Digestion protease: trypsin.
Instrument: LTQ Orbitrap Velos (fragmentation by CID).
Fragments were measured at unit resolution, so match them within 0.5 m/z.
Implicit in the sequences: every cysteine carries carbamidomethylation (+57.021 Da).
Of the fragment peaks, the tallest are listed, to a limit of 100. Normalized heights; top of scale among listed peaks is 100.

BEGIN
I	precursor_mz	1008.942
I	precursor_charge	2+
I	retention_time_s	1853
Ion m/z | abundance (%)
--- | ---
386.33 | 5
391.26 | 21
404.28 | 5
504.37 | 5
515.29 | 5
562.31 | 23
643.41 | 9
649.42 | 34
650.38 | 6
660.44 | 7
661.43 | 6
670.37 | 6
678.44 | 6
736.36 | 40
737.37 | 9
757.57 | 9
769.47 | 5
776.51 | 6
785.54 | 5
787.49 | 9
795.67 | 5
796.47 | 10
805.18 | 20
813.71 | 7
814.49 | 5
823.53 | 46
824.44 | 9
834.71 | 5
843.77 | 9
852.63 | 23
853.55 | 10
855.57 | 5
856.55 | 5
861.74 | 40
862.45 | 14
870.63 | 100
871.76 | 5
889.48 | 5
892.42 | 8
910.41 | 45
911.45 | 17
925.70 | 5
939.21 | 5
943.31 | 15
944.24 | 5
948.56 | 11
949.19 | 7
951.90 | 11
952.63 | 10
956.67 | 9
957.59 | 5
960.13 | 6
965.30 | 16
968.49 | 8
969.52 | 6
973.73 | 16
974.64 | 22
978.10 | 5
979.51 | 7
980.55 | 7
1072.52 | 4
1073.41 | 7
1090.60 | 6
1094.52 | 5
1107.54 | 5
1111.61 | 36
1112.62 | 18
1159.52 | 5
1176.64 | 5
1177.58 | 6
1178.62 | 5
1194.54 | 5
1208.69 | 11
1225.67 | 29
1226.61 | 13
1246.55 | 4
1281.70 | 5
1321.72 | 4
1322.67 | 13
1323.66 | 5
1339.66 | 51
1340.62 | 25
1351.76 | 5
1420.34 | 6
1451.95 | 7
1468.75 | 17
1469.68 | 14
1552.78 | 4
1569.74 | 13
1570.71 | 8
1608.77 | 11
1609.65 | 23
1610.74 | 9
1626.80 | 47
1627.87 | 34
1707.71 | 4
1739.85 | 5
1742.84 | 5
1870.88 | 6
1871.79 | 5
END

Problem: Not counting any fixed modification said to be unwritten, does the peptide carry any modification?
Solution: Modifications to report: none.

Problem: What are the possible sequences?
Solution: NYLGTENNNSSSSSGTEQK, 99%

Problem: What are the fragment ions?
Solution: {"y3-H2O": 386.33, "b3": 391.26, "y3": 404.28, "y5": 562.31, "y6": 649.42, "b6-H2O": 660.44, "y13^2+": 670.37, "b6": 678.44, "y7": 736.36, "y7 iso1": 737.37, "y15^2+": 785.54, "y16-H2O^2+": 805.18, "y8": 823.53, "y8 iso1": 824.44, "y17^2+": 870.63, "b8-NH3": 889.48, "y9-H2O": 892.42, "y9": 910.41, "y9 iso1": 911.45, "y18^2+": 951.90, "y10-H2O": 979.51, "y10-NH3": 980.55, "b10-NH3": 1090.60, "y11-NH3": 1094.52, "b10": 1107.54, "y11": 1111.61, "y11 iso1": 1112.62, "b11-H2O": 1176.64, "b11-NH3": 1177.58, "b11-NH3 iso1": 1178.62, "b11": 1194.54, "y12-NH3": 1208.69, "y12": 1225.67, "y12 iso1": 1226.61, "b12": 1281.70, "y13-H2O": 1321.72, "y13-NH3": 1322.67, "y13-NH3 iso1": 1323.66, "y13": 1339.66, "y13 iso1": 1340.62, "b13-NH3": 1351.76, "y14": 1468.75, "y14 iso1": 1469.68, "y15-NH3": 1552.78, "y15": 1569.74, "y15 iso1": 1570.71, "y16-H2O": 1608.77, "y16-NH3": 1609.65, "y16-NH3 iso1": 1610.74, "y16": 1626.80, "y16 iso1": 1627.87, "y17": 1739.85, "b17": 1742.84, "b18": 1870.88, "b18 iso1": 1871.79}

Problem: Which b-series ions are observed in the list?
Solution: b3, b6, b10, b11, b12, b17 and b18.

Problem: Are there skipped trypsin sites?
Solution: None present.

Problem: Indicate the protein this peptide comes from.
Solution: P146 adhesin like-protein, p97 paralog (p146, Q5ZZM3, Mesomycoplasma hyopneumoniae), residues 983 to 1001.